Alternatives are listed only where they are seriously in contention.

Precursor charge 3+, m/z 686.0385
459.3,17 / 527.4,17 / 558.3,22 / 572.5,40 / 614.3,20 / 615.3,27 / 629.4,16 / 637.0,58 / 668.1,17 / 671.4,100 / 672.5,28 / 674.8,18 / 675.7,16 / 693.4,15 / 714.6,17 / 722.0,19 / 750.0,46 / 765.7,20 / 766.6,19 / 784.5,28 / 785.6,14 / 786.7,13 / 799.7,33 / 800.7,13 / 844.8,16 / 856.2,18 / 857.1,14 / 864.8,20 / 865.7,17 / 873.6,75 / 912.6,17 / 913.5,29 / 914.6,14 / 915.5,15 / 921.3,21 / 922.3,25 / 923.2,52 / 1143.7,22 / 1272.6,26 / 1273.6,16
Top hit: DVLMVADGDKVEIGSPLVAK, probability 99%
Monoisotopic mass: 2055.0922 Da
Mass error: +0.7 ppm
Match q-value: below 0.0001
Neutral mass: 2055.094 Da
Fragment ions:
- y(5), 527.4
- y(6), 614.3
- y(7), 671.4
- y(8), 784.5
- y(9), 913.5
- y(14)++, 714.6
- y(15)++, 750.0
- y(16)++, 799.7
- b(4), 459.3
- b(5), 558.3
- b(6), 629.4
- b(11), 1143.7
- b(11)++, 572.5
- b(12), 1272.6
- b(12)++, 637.0
- b(13)++, 693.4
- b(14)++, 722.0
- b(15)++, 765.7
- y(18)-H2O++, 912.6
- y(7) M+1, 672.5
- y(8) M+1, 785.6
- y(9) M+1, 914.6
- b(12) M+1, 1273.6

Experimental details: The study's record names Bathymodiolus thermophilus and Bathymodiolus azoricus. Experimental condition: material: gill tissue. Enzyme: trypsin. MS2 resolution: low (0.5 m/z tolerance).